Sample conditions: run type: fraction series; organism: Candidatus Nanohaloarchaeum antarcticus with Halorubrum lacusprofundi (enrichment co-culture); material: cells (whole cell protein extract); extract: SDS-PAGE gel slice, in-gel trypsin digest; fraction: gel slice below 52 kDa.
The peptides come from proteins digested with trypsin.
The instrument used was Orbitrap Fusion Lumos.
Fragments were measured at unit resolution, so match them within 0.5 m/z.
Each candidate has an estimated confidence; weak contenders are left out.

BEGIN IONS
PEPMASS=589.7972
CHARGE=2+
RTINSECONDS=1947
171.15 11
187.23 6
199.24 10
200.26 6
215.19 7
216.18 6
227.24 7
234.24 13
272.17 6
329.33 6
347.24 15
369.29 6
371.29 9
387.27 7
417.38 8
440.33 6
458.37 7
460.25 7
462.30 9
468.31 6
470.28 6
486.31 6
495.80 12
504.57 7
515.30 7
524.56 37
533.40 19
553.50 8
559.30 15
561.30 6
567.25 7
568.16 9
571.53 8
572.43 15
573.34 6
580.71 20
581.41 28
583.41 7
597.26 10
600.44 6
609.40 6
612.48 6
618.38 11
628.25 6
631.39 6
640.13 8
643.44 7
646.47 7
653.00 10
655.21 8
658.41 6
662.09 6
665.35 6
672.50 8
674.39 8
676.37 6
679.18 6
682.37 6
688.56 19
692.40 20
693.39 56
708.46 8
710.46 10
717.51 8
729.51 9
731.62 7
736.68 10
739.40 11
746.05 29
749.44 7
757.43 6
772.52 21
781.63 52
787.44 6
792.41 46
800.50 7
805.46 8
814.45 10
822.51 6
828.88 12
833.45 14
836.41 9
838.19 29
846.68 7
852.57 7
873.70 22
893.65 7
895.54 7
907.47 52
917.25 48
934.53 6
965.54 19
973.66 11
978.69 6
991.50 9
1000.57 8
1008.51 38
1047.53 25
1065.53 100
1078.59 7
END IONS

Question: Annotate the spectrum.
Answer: 234.24 is y2 +SK, 347.24 is y3 +L, 693.39 is y5 +C(cam)W, 792.41 is y6 +V, 907.47 is y7 +D, 1008.51 is y8 +T, 1065.53 is y9 +G, 171.15 is b2 +LG, 272.17 is b3 +T, 387.27 is b4 +D, 486.31 is b5 +V, 646.47 is b6 +C(cam), 329.33 is y3-H2O, 515.30 is y4-H2O, 676.37 is y5-NH3, 991.50 is y8-NH3, 1047.53 is y9-H2O, 369.29 is b4-H2O, 468.31 is b5-H2O, 628.25 is b6-H2O, 814.45 is b7-H2O, 533.40 is y4 or y9^2, 580.71 is prec-H2O^2

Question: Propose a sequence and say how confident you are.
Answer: {"LGTDVC(cam)WLSK": "confident, 99%"}

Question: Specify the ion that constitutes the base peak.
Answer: The ion y9 gives the peak at m/z 1065.53; it corresponds to the last 9 residues (GTDVCWLSK), charge 1+.

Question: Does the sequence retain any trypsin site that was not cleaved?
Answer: The peptide contains none.